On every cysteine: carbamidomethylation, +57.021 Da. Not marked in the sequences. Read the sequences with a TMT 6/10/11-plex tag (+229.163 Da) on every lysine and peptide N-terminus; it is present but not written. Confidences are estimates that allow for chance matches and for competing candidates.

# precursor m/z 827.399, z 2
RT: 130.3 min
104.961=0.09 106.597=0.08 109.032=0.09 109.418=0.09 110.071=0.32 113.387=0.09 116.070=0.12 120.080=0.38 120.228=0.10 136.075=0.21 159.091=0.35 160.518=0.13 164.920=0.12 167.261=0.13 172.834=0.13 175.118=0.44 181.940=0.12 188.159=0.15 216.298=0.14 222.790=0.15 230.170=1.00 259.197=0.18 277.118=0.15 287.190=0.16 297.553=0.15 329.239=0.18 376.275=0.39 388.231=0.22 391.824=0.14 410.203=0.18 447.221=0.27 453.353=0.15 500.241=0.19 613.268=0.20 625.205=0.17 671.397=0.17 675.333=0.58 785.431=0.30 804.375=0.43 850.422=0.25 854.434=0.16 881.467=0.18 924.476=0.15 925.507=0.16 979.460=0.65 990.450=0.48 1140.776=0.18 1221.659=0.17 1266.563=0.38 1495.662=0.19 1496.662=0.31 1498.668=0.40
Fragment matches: 120.080 is immonium F; 159.091 is immonium W; 175.118 is y1; 230.170 is tag ion; 259.197 is a1; 277.118 is int(FE); 287.190 is b1; 388.231 is y3; 447.221 is b2; 500.241 is y4-NH3; 675.333 is b4; 804.375 is b5; 850.422 is y6; 979.460 is y7; 990.450 is b6; 1266.563 is b8
Assignment: GCIDEWFEVNR (99%)
Modified residues: only the fixed ones; Backbone bonds with an ion: 7 of 10; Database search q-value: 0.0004; Organism: Felis catus; Neutral mass: 1652.783 Da; Order taken from the database: I3-D4, F7-E8, V9-N10

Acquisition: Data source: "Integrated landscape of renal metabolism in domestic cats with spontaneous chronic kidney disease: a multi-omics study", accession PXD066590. Material from Felis catus was analysed. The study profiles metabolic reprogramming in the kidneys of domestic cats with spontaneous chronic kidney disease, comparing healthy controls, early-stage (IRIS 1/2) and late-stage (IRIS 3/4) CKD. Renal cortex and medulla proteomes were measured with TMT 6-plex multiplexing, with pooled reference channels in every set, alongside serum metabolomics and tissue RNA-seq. Experimental condition: material: kidney cortex. The proteins had been digested by trypsin. MS/MS acquired on Orbitrap Fusion Lumos.